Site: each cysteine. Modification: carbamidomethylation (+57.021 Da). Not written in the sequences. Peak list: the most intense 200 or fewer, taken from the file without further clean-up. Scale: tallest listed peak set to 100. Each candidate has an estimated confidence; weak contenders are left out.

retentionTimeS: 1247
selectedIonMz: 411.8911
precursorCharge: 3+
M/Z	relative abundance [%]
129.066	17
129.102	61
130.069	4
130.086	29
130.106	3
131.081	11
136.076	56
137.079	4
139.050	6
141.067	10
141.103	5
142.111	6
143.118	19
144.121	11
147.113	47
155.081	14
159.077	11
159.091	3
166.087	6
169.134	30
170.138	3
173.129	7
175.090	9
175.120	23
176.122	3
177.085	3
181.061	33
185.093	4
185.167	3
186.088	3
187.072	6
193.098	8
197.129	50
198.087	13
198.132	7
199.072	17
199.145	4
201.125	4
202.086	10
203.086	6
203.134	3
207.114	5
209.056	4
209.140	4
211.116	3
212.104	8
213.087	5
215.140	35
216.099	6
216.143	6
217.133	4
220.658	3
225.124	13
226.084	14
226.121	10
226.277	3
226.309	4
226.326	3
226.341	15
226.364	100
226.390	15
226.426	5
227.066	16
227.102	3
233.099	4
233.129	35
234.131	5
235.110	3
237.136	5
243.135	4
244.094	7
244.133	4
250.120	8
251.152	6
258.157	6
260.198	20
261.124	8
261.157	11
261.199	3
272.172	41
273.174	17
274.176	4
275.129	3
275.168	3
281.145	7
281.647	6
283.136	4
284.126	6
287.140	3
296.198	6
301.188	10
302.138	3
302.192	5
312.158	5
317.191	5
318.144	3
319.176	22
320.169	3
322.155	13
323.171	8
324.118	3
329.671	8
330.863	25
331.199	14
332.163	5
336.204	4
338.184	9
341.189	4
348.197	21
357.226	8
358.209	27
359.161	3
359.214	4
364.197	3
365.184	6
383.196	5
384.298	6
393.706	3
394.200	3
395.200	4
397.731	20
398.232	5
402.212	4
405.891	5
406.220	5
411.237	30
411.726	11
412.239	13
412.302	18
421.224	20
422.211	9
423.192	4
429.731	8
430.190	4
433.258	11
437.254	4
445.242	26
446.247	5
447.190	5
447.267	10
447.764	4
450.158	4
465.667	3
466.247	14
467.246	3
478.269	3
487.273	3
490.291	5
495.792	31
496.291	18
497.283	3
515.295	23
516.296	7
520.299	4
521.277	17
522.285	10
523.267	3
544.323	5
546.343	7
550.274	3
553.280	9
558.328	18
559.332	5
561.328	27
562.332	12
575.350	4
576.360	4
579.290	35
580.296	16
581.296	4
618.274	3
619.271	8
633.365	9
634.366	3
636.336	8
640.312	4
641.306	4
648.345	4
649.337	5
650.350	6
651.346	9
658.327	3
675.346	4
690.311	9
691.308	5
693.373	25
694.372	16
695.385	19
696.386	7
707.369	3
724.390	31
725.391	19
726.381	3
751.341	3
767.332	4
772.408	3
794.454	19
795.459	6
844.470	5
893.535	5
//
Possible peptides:
  QDPVVHLSPNK | high
Formula: C54H88N16O17 | Calculated monoisotopic mass: 1232.6513 Da | Error: +0.1 ppm | Explained intensity: 29% | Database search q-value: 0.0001 | Organism: Homo sapiens
Peak labels: 129.102: y1-H2O, 130.086: y1-NH3, 130.106: y1-H2O M+1, 131.081: y2^2, 147.113: y1, 216.099: a2, 226.084: b2-H2O, 227.066: b2-NH3, 244.094: b2, 244.133: y2-NH3, 261.157: y2, 296.198: internal PVV, 312.158: internal DPV, 324.118: b3-NH3, 329.671: b6-H2O^2, 330.863: y9^3, 331.199: y9^3 M+1, 336.204: internal VVH, 338.184: internal HLS, 348.197: y6^2, 358.209: y3, 359.214: y3 M+1, 397.731: y7^2, 398.232: y7^2 M+1, 405.891: prec-H2O^3, 422.211: b4-H2O, 423.192: b4-NH3, 429.731: b8-H2O^2, 433.258: internal PVVH, 437.254: internal VHLS, 445.242: y4, 446.247: y4 M+1, 447.267: y8^2, 447.764: y8^2 M+1, 487.273: y9-NH3^2, 495.792: y9^2, 496.291: y9^2 M+1, 521.277: b5-H2O, 522.285: b5-H2O M+1, 546.343: internal PVVHL, 558.328: y5, 559.332: y5 M+1, 658.327: b6-H2O, 695.385: y6, 696.386: y6 M+1, 772.408: b7-NH3, 794.454: y7, 795.459: y7 M+1

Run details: Species: Homo sapiens. Pan-14-3-3 antibody immunoprecipitation from 1 mg lysate on protein A/G magnetic beads, on-bead trypsin digestion, C18 desalting; nanoLC C18 50 cm, 68 min gradient, Orbitrap Exploris 480, DDA HCD positive mode. The sample: strain: MCF7; material: cells; extract: pan-14-3-3 immunoprecipitation. Cleavage enzyme: trypsin. MS/MS on Orbitrap Exploris 480, fragmentation by HCD.